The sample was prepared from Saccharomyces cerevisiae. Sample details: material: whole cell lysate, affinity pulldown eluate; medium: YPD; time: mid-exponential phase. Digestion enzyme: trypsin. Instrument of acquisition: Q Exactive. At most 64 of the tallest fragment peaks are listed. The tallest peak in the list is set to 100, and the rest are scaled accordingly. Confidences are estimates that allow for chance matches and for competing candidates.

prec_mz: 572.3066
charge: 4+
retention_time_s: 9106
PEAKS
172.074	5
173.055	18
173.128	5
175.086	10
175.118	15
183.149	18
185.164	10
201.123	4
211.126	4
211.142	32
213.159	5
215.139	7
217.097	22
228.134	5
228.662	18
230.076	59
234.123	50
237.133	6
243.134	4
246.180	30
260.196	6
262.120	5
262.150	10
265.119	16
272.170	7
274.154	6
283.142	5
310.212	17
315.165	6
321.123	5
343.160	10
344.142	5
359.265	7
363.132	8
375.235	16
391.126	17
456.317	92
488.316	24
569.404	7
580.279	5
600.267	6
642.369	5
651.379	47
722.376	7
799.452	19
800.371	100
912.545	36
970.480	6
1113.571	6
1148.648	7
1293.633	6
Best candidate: NFYEDEKLVHVIDDIPLVK
Chance of being right: 0.90
Alternative assignments: none
Mods: none
Intensity explained: 35%
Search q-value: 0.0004
Source protein: Protein ARG5,6, mitochondrial (ARG5,6, Q01217)
Position in protein: 782-800
Precursor neutral mass: 2285.197 Da
Matched peaks: {"228.662": "y_4^2+", "234.123": "a_2", "246.180": "y_2", "262.120": "b_2", "310.212": "PLV internal", "344.142": "IDD internal", "359.265": "y_3", "456.317": "y_4", "569.404": "y_5", "799.452": "y_7", "912.545": "y_8", "1148.648": "y_10"}
Further peaks fit a co-eluting peptide: DGGLC(mmts)YLLSR (2+, m/z 571.77): b_2 173.055, y_1 175.118, b_3 230.076, y_2 262.150, b_4 343.160, y_3 375.235, y_4 488.316, y_5 651.379, y_8 970.480